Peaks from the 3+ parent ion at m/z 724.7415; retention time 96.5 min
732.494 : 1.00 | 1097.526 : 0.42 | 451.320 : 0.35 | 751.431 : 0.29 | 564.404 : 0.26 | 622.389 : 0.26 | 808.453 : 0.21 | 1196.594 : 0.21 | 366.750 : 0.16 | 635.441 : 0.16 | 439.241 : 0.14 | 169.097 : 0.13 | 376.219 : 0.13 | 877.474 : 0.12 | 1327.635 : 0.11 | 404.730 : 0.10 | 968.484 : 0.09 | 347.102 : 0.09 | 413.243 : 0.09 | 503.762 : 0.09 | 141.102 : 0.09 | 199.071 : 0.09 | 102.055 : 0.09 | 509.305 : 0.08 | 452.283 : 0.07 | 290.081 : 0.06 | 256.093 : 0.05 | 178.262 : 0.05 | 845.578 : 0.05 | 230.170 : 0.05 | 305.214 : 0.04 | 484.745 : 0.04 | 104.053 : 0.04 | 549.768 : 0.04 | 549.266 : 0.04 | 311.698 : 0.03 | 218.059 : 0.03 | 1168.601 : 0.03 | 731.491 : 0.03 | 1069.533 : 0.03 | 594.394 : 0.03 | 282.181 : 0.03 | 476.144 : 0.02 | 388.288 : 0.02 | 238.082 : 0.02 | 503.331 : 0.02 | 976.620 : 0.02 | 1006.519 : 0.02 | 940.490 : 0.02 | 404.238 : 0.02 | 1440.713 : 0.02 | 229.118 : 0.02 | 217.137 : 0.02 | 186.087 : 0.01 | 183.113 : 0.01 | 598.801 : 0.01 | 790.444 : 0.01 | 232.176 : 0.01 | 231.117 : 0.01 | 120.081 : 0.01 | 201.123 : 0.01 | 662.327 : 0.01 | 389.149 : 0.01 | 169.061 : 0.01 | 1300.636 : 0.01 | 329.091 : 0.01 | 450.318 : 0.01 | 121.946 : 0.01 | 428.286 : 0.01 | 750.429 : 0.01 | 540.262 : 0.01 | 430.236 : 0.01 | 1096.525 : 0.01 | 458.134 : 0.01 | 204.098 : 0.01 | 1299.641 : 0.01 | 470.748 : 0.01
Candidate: [TMTpro]-FGLEGC[Carbamidomethyl]EVMIPALK[TMTpro]
Reliability: near certain, 99%
Other possibilities: none
Modified residues: a TMTpro tag on the N-terminus, carbamidomethylation on C6 and a TMTpro tag on K14; Calculated mass: 2171.1980 Da; Mass error: +2.2 ppm; Backbone bonds with an ion: 13 of 13; Protein's organism: Mus musculus
Peak annotations:
451.320  y1
564.404  y2
635.441  y3
732.494  y4
366.750  y4^2+
845.578  y5
976.620  y6
452.283  b1
509.305  b2
622.389  b3
751.431  b4
808.453  b5
968.484  b6
1097.526  b7
1196.594  b8
1327.635  b9
1440.713  b10
790.444  b5-18
594.394  a3
940.490  a6
1069.533  a7
1168.601  a8
1299.641  a9
141.102  int(PA-28)
169.097  int(PA)
201.123  int(EV-28)
218.059  int(GC[Carbamidomethyl])
229.118  int(EV)
231.117  int(VM)
282.181  int(IPA)
290.081  int(C[Carbamidomethyl]E)
329.091  int(EGC[Carbamidomethyl]-18)
347.102  int(EGC[Carbamidomethyl])
389.149  int(C[Carbamidomethyl]EV)
476.144  int(EGC[Carbamidomethyl]E)
102.055  immonium E
104.053  immonium M
120.081  immonium F
305.214  cleaved tag
1300.636  a9 iso1

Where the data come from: Source species: Mus musculus. Sample conditions: material: heart. The peptides come from proteins digested with trypsin. Note that the data were acquired on Orbitrap Fusion Lumos with HCD fragmentation.